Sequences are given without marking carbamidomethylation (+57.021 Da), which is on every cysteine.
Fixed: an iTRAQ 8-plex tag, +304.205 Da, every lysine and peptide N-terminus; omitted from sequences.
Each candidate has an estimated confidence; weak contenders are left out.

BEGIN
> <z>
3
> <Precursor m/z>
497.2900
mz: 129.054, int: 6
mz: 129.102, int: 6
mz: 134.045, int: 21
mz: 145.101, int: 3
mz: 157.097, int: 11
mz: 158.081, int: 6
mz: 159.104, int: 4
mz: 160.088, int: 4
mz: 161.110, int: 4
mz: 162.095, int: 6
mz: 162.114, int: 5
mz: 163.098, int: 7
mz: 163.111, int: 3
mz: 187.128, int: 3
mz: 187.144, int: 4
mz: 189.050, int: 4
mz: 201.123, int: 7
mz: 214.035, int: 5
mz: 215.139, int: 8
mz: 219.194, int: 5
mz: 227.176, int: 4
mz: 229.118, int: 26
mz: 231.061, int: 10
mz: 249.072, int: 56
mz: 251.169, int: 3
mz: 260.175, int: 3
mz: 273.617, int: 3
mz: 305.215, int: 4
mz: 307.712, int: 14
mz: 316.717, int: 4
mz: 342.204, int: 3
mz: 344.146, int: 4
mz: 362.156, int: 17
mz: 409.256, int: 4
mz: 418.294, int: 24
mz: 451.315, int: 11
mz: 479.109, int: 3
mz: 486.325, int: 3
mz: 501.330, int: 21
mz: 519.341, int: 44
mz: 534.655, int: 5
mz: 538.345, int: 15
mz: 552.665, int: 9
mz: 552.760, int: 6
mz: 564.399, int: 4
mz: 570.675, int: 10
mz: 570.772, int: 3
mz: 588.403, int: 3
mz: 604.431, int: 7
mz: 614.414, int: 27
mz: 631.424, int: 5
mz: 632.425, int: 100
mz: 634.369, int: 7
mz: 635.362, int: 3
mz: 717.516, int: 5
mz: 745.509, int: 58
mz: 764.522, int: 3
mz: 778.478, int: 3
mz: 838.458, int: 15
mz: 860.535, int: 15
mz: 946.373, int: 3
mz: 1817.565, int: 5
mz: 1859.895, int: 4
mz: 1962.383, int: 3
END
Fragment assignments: -
Possible sequences: no confident match

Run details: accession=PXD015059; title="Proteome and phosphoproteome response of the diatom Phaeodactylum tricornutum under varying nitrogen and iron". Taxonomy: Phaeodactylum tricornutum. Conditions of this sample: material: cells; fraction: fraction 4. The mass spectrometer used for acquisition was LTQ Orbitrap Velos.